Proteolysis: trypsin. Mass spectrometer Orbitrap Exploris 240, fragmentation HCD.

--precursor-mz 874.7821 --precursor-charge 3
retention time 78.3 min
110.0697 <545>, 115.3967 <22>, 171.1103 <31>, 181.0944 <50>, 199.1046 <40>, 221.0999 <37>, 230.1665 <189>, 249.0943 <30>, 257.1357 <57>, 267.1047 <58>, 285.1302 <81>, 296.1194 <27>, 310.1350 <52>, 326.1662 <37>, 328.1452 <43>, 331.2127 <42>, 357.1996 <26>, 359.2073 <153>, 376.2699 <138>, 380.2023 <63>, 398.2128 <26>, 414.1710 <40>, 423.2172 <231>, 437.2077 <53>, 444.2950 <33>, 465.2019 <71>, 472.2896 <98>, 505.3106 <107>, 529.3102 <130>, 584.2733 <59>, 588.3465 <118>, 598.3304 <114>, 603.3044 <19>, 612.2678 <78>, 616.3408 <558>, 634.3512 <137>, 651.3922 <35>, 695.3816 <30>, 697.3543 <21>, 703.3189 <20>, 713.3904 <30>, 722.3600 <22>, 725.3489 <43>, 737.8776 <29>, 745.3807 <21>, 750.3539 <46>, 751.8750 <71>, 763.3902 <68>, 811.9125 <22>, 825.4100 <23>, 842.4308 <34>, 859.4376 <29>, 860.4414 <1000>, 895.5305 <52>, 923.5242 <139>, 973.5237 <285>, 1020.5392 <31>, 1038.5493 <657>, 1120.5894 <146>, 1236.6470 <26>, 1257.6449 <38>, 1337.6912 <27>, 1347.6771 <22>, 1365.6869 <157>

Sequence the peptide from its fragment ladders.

The precursor appears at m/z 874.7821 with charge 3+; its neutral mass is 2621.324 Da.

Starting from water plus a proton (19.018), the y series reads from the C-terminus:
y1 376.2699: +357.2521 = K(+229.16)
y2 505.3106: +129.0407 = E
y3 634.3512: +129.0406 = E
y4 763.3902: +129.0390 = E
y5 860.4414: +97.0512 = P
y6 973.5237: +113.0823 = L/I
y7 1120.5894: +147.0657 = F
y8 1257.6449: +137.0555 = H
MH+ - last y ion: 1364.69 = a gap of unknown composition

b ladder as read from the N-terminus, with a proton (1.007) as the base:
b1 359.2073: +358.2000 = E with the terminal +229.16
b2 472.2896: +113.0823 = L/I
b3 529.3102: +57.0206 = G
b4 616.3408: +87.0306 = S
b5 713.3904: +97.0496 = P
b7 923.5242: +210.1338 = a gap that fits L/I + P (order open)
b8 1038.5493: +115.0251 = D
b10 1236.6470: +198.0977 = a gap that fits P + T (order open)
b11 1365.6869: +129.0399 = E

What the steps support is [+229.1629]-ELGSP[210.1338 Da]D[198.0977 Da]EHFLPEEEK[+229.1629]; they leave the rest open. Each L may be isoleucine.

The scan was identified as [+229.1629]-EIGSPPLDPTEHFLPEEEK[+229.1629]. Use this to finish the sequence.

- PL: calculated 210.137, observed 210.1338
- PT: calculated 198.100, observed 198.0977
The peptide's calculated mass is 2621.363 Da.

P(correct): 99%
Ion assignments: imm H at 110.07 | int IG at 171.11 | int PT-H2O at 181.09 | int PT at 199.10 | cleaved tag at 230.17 | int EH-H2O at 249.09 | int HF-CO at 257.14 | int EH at 267.10 | int HF at 285.13 | int PTE-H2O at 310.14 | int PLD at 326.17 | int PTE at 328.15 | a1 at 331.21 | b1 at 359.21 | y1 at 376.27 | int HFL at 398.21 | int EHF at 414.17 | int PPLD at 423.22 | a2 at 444.30 | int PTEH at 465.20 | b2 at 472.29 | y2 at 505.31 | b3 at 529.31 | a4 at 588.35 | b4-H2O at 598.33 | int PTEHF at 612.27 | b4 at 616.34 | y3 at 634.35 | b5-H2O at 695.38 | b5 at 713.39 | int PTEHFL at 725.35 | y4-H2O at 745.38 | b12^2 at 751.88 | y4 at 763.39 | b13^2 at 825.41 | y5-H2O at 842.43 | y5 at 860.44 | a7 at 895.53 | b7 at 923.52 | y6 at 973.52 | b8-H2O at 1020.54 | b8 at 1038.55 | y7 at 1120.59 | b10 at 1236.65 | y8 at 1257.64 | a11 at 1337.69 | b11-H2O at 1347.68 | b11 at 1365.69